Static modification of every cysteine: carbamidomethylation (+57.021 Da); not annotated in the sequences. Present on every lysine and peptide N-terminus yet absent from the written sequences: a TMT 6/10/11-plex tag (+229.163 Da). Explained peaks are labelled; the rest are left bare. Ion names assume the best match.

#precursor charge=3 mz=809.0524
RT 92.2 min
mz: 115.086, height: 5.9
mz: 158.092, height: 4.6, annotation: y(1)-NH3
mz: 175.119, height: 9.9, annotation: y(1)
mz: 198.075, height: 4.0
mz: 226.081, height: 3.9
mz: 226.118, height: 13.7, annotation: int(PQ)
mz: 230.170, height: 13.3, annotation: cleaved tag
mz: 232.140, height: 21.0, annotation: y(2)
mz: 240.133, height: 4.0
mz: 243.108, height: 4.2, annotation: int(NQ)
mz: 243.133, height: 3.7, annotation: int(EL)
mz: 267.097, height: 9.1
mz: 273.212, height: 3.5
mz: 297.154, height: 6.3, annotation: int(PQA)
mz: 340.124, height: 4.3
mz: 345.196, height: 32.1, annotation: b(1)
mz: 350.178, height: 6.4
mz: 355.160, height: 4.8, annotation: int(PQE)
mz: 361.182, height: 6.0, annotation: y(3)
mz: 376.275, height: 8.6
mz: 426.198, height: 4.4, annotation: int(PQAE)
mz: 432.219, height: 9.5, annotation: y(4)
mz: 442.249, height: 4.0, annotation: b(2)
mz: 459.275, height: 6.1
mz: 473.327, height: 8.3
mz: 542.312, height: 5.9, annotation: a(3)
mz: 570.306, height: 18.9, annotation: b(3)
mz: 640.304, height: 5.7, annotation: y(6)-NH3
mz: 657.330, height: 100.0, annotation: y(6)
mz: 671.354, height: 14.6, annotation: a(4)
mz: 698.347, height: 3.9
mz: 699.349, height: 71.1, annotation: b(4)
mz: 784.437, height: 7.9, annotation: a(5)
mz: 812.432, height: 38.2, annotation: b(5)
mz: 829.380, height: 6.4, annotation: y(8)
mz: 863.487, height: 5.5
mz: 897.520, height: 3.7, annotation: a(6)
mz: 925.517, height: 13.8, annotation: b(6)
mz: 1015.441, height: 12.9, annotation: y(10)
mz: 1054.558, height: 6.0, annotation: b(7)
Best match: DPQELLEGGNQGEGDPQAEGR
Est. probability: 0.99
Modifications: only the fixed ones | Precursor error: -0.1 ppm | Matched intensity: 86% | Cleavages seen: 14 of 20 | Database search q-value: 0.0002 | From protein: Protein phosphatase 1F (PPM1F, P49593) | Protein positions: 415-435 | Measured neutral mass: 2424.135 Da

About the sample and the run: Derived from Homo sapiens. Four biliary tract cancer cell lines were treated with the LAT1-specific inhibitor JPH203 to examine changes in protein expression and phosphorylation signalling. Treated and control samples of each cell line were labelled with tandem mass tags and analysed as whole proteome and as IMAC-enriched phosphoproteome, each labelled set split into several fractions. Recorded for this sample: strain: KKU-055; material: biliary tract cancer cells; extract: whole proteome. The digesting enzyme was trypsin. Instrument for these spectra: Q Exactive.